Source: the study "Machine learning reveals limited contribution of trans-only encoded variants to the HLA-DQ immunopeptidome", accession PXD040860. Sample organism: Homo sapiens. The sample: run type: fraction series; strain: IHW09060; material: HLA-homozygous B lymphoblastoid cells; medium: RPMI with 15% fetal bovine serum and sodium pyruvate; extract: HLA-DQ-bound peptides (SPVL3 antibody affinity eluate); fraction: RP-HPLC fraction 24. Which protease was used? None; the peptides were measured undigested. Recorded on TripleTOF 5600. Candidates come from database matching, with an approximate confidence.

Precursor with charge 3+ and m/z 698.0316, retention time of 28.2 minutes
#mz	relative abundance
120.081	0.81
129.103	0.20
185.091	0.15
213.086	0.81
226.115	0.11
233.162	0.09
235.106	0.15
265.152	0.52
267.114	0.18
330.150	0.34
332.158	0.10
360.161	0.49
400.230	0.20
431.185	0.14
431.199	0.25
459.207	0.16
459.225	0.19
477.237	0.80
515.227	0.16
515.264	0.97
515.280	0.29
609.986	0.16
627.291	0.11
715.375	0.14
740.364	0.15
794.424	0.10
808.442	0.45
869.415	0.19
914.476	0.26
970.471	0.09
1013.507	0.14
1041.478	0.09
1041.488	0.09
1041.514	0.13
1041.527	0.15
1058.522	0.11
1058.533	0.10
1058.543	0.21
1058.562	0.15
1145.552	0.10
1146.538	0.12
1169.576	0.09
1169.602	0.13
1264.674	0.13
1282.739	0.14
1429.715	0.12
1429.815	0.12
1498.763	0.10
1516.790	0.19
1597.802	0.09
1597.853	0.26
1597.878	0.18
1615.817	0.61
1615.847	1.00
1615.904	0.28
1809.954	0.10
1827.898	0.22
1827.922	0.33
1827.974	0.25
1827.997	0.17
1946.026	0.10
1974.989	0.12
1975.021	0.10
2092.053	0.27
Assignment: DRKDPQETAKLFSVPDFV (confident)
PTMs: none; Calculated mass: 2091.0637 Da; Error: +4.4 ppm; Explained intensity: 62%; Measured neutral mass: 2091.073 Da; Order not fixed by the main ion series: D1-K3, P5-Q6, L11-F12, P15-D16
Peaks accounted for:
120.081: immonium F
185.091: int(DP-CO)
213.086: int(DP)
226.115: int(PQ)
235.106: int(FS)
265.152: y2
360.161: int(PDF)
400.230: b3
459.225: y4-H2O
477.237: y4
515.264: b4
715.375: b12 2+
740.364: b6
808.442: b14 2+
869.415: b7
914.476: b16 2+
970.471: b8
1013.507: a9
1041.488: b9
1169.602: b10
1264.674: b11-H2O
1429.715: b12
1498.763: b13-H2O
1516.790: b13
1597.853: b14-H2O
1615.847: b14
1809.954: b16-H2O
1827.922: b16
1974.989: b17
2092.053: precursor